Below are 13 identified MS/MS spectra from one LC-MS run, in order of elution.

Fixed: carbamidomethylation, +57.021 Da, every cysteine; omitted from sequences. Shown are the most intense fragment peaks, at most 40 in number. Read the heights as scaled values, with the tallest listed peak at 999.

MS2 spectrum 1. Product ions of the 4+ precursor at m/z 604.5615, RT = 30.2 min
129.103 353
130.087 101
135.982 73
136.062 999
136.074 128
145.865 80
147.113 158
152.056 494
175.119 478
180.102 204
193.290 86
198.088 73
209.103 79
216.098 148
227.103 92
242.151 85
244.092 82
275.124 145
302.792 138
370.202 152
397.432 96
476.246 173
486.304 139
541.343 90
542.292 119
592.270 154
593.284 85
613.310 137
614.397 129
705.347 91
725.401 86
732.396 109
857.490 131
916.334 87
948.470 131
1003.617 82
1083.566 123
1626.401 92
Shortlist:
  KNEGYLQSQLGNPEGADKPNKK	90%
Observed mass: 2414.217 Da
Assignments:
y1+	147.113
y4+	486.304
y5+	614.397
y8+	857.490
y10+	1083.566
y10++	542.292
b5+	592.270
b6+	705.347
y1-H2O+	129.103
y1-NH3+	130.087
internal GAD	244.092
imm Y	136.074

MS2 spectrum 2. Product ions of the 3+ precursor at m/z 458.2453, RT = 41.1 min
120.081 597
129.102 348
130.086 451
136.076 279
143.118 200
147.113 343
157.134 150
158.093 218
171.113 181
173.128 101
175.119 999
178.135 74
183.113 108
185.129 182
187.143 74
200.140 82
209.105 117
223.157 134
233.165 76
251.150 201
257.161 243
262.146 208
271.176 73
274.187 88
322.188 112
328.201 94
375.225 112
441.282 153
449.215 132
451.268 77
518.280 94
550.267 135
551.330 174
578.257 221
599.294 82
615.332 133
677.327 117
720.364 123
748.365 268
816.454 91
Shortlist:
  RYEEVAHILDK	99%
Observed mass: 1371.714 Da
Assignments:
y1+	147.113
y3+	375.225
b3+	449.215
b4+	578.257
b5+	677.327
b6+	748.365
y1-H2O+	129.102
y1-NH3+	130.086
y9-H2O++	518.280
a4+	550.267
a6+	720.364
internal AHI	322.188
imm Y	136.076

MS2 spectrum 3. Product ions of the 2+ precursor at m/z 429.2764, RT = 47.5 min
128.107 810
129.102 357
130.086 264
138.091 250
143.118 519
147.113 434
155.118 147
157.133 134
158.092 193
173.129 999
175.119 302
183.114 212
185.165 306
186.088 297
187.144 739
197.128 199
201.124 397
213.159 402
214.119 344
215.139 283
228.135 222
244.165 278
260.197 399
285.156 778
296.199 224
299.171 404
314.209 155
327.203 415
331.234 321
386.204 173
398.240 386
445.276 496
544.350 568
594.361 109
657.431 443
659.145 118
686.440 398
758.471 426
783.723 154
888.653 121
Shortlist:
  VTLVNALK	99%
Observed mass: 856.538 Da
Assignments:
y1+	147.113
y2+	260.197
y3+	331.234
y4+	445.276
y5+	544.350
y6+	657.431
y7+	758.471
b2+	201.124
b3+	314.209
y1-H2O+	129.102
y1-NH3+	130.086
b2-H2O+	183.114
b3-H2O+	296.199
a2+	173.129
internal VNA	285.156
internal NAL	299.171
internal LVN	327.203
internal LVNA	398.240

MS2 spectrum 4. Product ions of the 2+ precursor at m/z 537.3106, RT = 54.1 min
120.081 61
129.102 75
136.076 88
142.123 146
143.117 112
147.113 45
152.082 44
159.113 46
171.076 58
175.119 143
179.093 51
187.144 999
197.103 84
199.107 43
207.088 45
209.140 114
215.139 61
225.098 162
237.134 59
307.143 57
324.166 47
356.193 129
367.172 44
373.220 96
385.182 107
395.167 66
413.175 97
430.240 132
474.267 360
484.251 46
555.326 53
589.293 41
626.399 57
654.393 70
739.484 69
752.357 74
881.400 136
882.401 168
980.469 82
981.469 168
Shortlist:
  RDLLGVICK	90%
Observed mass: 1072.607 Da
Assignments:
y1+	147.113
y2+	307.143
b5+	555.326
b6+	654.393
y1-H2O+	129.102
a6+	626.399

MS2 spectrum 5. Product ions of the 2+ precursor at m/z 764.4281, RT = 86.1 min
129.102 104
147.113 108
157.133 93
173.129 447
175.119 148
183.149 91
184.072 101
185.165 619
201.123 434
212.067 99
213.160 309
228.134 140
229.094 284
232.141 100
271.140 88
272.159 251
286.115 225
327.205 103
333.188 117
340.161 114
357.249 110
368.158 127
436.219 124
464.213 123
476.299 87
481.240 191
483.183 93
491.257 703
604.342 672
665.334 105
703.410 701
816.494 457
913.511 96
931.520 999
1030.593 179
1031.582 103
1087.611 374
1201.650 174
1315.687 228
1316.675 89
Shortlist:
  VLNNGVDIVIGTTGR	99%
Observed mass: 1526.842 Da
Assignments:
y1+	175.119
y2+	232.141
y3+	333.188
y5+	491.257
y6+	604.342
y7+	703.410
y8+	816.494
y9+	931.520
y10+	1030.593
y11+	1087.611
y12+	1201.650
y13+	1315.687
b2+	213.160
b3+	327.205
y9-H2O+	913.511
b5-NH3+	481.240
a2+	185.165
internal LN	228.134
internal NN	229.094
internal NGV	271.140
internal IGT	272.159
internal NNG	286.115

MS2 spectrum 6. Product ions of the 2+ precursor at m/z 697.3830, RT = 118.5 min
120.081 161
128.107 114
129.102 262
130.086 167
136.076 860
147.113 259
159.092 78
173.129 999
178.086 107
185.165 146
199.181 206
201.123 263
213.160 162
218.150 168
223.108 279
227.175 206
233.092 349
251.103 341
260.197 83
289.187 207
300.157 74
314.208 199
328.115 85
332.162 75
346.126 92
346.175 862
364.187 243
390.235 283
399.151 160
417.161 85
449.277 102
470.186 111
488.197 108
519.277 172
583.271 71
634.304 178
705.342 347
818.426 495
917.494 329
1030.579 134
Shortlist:
  YSLLVLADETAAK	99%
Observed mass: 1392.751 Da
Assignments:
y1+	147.113
y2+	218.150
y3+	289.187
y4+	390.235
y5+	519.277
y6+	634.304
y7+	705.342
y8+	818.426
y9+	917.494
y10+	1030.579
b2+	251.103
b3+	364.187
y1-H2O+	129.102
y1-NH3+	130.086
y2-NH3+	201.123
b2-H2O+	233.092
b3-H2O+	346.175
a2+	223.108
internal LV-CO	185.165
internal LL-CO	199.181
internal LV	213.160
internal LL	227.175
internal LAD	300.157
internal SLL	314.208
internal DET-H2O	328.115
internal DET	346.126
internal ADET	417.161
imm Y	136.076

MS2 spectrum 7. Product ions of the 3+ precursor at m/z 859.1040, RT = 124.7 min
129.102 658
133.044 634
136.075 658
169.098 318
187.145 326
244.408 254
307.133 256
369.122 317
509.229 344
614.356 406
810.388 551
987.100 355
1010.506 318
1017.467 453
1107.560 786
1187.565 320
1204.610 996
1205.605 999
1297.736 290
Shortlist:
  KEISGVAGCDVAIAPPTVYLCQAR	90%
Observed mass: 2574.290 Da
Assignments:
y6+	810.388
y8+	1010.506
y9+	1107.560
y10+	1204.610
b6+	614.356
b10+	1017.467
b10++	509.229
b12+	1187.565
internal AP	169.098
imm C(cam)	133.044
imm Y	136.075
y10+ isotope	1205.605

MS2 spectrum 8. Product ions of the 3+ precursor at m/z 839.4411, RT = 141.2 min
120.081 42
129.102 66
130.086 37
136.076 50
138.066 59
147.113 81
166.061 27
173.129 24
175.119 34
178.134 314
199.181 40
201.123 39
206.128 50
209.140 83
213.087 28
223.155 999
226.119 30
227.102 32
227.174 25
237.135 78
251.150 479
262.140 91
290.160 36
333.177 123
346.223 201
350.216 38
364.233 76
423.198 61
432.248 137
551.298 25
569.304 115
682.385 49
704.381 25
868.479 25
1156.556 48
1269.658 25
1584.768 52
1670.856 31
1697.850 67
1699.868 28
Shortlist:
  HIISINDLNRDDLESVLHVADK	90%
Observed mass: 2515.301 Da
Assignments:
y1+	147.113
y2+	262.140
y3+	333.177
y4+	432.248
y5+	569.304
y6+	682.385
y8+	868.479
b2+	251.150
b3+	364.233
y1-H2O+	129.102
y1-NH3+	130.086
y5-H2O+	551.298
b3-H2O+	346.223
a2+	223.155
internal IS-CO	173.129
internal II-CO	199.181
internal IS	201.123
internal HV-CO	209.140
internal II	227.174
internal HV	237.135
internal VLH	350.216
internal HVAD	423.198

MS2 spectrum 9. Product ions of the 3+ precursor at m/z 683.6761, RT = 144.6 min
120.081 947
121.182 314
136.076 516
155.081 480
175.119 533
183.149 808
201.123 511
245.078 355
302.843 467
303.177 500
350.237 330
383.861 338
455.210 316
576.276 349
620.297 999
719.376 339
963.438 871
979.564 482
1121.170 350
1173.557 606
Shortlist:
  ATASEVFGIPLDEVTSEQR	90%
Observed mass: 2048.006 Da
Assignments:
y1+	175.119
y2+	303.177
y5+	620.297
y6+	719.376
y8+	963.438
y10+	1173.557
b2-H2O+	155.081
internal VT	201.123
internal DE	245.078
internal PLDE	455.210
imm F	120.081

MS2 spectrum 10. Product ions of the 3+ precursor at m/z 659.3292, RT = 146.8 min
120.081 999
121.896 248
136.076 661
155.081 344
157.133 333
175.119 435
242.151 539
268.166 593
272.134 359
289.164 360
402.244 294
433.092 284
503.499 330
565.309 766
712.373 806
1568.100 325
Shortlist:
  ATLLYSAIDNSDFYINR	90%
Observed mass: 1974.966 Da
Assignments:
y1+	175.119
y2+	289.164
y3+	402.244
y4+	565.309
y5+	712.373
y2-NH3+	272.134
b2-H2O+	155.081
b3-H2O+	268.166
imm F	120.081
imm Y	136.076

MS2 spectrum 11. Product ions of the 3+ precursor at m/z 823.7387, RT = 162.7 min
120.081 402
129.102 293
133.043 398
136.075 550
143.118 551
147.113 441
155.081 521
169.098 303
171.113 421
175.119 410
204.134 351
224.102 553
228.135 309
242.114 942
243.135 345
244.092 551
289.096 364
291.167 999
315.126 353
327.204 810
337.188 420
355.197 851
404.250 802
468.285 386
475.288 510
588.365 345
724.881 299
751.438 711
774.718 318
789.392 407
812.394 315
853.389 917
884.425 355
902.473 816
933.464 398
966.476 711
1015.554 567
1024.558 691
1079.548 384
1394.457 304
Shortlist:
  AVDQAELMADCQISSVYLALSGK	90%
Observed mass: 2468.194 Da
Assignments:
y1+	147.113
y2+	204.134
y3+	291.167
y4+	404.250
y5+	475.288
y7+	751.438
y10+	1024.558
b2+	171.113
y1-H2O+	129.102
a2+	143.118
imm C(cam)	133.043
imm Y	136.075

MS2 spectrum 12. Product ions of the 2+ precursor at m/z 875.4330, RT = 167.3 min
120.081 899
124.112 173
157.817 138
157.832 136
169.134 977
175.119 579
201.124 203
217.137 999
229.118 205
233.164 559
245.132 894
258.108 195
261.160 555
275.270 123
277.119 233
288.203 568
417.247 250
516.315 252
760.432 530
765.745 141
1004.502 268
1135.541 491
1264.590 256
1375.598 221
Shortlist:
  LMIQEMEDMLVEIR	99%
Observed mass: 1748.851 Da
Assignments:
y1+	175.119
y2+	288.203
y3+	417.247
y4+	516.315
y6+	760.432
y8+	1004.502
y9+	1135.541
y10+	1264.590
b2+	245.132
y11-NH3+	1375.598
a2+	217.137
internal VE-CO	201.124
internal VE	229.118
internal QE	258.108

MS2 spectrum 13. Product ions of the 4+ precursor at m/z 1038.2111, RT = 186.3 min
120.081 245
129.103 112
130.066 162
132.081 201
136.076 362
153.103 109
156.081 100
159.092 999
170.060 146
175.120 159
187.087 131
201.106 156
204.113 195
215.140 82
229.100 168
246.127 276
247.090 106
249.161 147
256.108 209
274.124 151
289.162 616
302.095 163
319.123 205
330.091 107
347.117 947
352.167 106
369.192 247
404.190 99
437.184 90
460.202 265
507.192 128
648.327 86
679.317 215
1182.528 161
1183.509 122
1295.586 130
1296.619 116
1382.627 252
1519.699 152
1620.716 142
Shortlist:
  WCIYPMYDFTHCISDALENITHSLCTLEFQDNR	90%
Observed mass: 4148.815 Da
Assignments:
y1+	175.120
y2+	289.162
y3+	404.190
y5+	679.317
y9+	1182.528
y11+	1382.627
y12+	1519.699
b2+	347.117
b3+	460.202
a2+	319.123
internal PM-CO	201.106
internal IT	215.140
internal PM	229.100
internal CI-CO	246.127
internal CI	274.124
internal CIY	437.184
internal PMYD	507.192
imm F	120.081
imm Y	136.076
imm W	159.092

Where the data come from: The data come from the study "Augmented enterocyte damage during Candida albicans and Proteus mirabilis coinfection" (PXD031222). Organisms in this study: Candida albicans and Proteus mirabilis HI4320. Experimental condition: strain: HI4320; medium: KBM cell culture medium; treatment: none (unconditioned medium); time: 5 h. The peptides come from proteins digested with trypsin. Acquired on Q Exactive HF.